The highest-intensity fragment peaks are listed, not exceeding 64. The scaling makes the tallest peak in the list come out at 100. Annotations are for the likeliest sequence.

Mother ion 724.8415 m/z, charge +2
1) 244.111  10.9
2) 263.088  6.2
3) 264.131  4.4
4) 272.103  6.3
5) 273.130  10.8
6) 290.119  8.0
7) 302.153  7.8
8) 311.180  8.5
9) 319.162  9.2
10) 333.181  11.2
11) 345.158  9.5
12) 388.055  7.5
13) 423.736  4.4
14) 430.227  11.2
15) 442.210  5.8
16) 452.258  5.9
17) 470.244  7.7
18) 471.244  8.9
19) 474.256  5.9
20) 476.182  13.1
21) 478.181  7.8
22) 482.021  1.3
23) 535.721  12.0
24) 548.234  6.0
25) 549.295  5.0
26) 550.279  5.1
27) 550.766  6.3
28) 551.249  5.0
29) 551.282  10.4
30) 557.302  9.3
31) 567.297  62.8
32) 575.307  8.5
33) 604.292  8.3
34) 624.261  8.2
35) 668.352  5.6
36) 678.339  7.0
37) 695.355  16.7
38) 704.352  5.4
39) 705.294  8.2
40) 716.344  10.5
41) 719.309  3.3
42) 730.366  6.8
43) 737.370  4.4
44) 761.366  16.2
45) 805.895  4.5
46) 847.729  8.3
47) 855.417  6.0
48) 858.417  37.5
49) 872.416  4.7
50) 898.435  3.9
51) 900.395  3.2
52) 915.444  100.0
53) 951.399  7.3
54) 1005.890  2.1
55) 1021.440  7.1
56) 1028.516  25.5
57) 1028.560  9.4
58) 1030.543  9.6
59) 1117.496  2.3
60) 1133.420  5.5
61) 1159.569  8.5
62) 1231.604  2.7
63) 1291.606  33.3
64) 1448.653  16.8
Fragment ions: y4 at 470.244, y5 at 567.297, y6 at 695.355, y7 at 858.417, y8 at 915.444, y9 at 1028.516, y10 at 1159.569, b3 at 290.119, y5-H2O at 549.295, y5-NH3 at 550.279, y6-NH3 at 678.339, b3-H2O at 272.103, internal MM at 263.088, internal MIG at 302.153
Candidates:
  GTMMIGYQPHGTR - firm, 99%
Modifications: none; Chemical formula: C61H97N19O18S2; Calculated mass: 1447.6700 Da; Matched intensity: 43%; Backbone bonds with an ion: 7 of 12; From protein: Cysteine sulfinic acid decarboxylase (Csad, Q9DBE0); Neutral mass: 1447.668 Da

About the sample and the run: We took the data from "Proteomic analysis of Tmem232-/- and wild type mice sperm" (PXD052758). Taxonomy: Mus musculus. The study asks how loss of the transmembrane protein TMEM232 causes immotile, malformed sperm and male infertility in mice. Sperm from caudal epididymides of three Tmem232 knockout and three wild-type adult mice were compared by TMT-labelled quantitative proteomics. Sample details: material: sperm from caudal epididymis; time: 8 weeks old; multiplexed genotypes: Tmem232 knockout and wild type. Proteins were cut into peptides with trypsin. MS/MS acquired on timsTOF Pro. Processing: isotope clusters collapsed and converted to charge 1; other peaks left as measured.